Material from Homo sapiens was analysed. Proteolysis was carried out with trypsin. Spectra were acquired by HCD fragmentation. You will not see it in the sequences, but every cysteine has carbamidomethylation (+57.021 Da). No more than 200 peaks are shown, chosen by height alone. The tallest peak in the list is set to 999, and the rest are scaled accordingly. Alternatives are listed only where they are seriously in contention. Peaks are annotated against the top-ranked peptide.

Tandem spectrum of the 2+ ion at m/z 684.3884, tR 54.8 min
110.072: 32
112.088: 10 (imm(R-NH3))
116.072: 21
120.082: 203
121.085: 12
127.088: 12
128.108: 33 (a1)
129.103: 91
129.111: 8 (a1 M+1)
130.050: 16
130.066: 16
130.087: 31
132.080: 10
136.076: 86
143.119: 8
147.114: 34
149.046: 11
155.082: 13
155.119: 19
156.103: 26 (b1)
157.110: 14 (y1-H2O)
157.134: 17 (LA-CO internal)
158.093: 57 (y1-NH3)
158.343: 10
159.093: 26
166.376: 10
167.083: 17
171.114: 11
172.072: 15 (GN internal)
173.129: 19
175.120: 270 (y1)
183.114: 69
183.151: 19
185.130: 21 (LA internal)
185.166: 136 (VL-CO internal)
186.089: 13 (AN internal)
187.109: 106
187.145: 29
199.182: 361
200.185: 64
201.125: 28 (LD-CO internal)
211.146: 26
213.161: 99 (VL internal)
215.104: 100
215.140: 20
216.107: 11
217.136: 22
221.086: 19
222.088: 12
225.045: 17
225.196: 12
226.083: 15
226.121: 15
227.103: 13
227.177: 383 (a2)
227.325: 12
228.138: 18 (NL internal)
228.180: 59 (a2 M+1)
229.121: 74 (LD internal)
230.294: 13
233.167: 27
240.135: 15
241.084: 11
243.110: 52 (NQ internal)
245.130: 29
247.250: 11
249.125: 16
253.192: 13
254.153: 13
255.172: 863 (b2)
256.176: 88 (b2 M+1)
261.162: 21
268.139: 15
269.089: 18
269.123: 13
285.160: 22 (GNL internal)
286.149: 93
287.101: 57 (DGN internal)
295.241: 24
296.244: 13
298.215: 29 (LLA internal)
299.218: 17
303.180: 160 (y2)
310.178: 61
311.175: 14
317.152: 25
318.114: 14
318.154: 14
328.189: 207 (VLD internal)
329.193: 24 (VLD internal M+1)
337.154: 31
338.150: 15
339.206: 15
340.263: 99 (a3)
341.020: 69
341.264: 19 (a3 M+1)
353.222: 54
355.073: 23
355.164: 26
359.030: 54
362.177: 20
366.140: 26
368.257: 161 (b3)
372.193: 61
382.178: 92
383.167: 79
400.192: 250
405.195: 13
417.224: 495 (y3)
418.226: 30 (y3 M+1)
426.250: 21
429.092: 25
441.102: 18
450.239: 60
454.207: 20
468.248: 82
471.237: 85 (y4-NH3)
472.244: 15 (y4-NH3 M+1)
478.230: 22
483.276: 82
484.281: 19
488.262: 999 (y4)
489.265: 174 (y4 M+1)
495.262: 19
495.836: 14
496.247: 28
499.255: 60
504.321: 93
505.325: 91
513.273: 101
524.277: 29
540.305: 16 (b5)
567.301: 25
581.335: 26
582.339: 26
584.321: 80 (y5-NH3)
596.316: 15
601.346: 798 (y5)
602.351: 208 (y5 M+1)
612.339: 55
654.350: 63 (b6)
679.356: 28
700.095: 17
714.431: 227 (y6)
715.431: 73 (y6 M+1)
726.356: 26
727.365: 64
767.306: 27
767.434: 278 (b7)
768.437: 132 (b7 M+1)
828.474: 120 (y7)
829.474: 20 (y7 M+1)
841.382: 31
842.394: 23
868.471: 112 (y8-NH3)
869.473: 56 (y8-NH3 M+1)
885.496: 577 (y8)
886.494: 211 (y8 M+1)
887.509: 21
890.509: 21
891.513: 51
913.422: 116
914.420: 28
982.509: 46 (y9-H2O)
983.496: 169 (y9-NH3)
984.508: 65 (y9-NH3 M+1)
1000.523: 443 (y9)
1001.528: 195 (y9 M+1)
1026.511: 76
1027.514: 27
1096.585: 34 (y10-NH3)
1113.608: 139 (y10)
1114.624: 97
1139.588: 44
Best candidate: (ac)-LVLDGNLLANQR
Estimated confidence: 99%
Mods: acetylation on the N-terminus
Monoisotopic mass: 1366.7569 Da
Precursor mass error: +3.9 ppm
Backbone bonds with an ion: 11 of 11
Organism: Homo sapiens
Neutral mass: 1366.762 Da